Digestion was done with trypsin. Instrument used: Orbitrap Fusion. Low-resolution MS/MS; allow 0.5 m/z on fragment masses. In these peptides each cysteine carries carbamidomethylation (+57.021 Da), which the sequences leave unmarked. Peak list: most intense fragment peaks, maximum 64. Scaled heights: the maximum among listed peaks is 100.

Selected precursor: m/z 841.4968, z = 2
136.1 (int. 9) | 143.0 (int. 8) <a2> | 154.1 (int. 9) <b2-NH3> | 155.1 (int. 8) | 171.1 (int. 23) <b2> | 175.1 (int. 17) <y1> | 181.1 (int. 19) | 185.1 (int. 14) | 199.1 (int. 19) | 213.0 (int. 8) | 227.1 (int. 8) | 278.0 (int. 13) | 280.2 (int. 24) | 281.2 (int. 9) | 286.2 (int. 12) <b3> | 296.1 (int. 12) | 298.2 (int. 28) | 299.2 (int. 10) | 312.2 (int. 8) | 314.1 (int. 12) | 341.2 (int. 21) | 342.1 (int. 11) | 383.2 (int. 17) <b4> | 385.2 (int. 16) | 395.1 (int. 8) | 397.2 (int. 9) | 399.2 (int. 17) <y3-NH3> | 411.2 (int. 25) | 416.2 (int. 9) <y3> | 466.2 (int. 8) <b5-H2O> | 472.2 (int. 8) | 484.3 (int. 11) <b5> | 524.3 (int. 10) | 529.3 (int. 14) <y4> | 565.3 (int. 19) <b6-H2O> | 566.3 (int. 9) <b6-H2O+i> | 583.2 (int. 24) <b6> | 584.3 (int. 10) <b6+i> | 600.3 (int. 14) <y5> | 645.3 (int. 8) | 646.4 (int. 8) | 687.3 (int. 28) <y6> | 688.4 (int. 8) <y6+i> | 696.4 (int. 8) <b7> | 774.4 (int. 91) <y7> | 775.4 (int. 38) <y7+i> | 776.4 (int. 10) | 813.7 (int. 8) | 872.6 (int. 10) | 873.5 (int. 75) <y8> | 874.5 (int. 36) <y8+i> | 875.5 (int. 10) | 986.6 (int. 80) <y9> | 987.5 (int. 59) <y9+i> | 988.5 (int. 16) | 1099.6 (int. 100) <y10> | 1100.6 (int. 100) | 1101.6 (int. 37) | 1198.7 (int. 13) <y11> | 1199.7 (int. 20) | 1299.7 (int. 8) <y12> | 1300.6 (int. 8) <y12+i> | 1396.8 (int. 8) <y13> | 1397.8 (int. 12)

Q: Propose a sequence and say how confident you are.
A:
- GLDPTVILVSSAIQIR - almost certain

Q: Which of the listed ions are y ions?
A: y1, y3, y4, y5, y6, y7, y8, y9, y10, y11, y12 and y13.

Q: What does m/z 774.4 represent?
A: The ion observed at m/z 774.4 is y7. It represents the last 7 residues (SSAIQIR), charge 1+.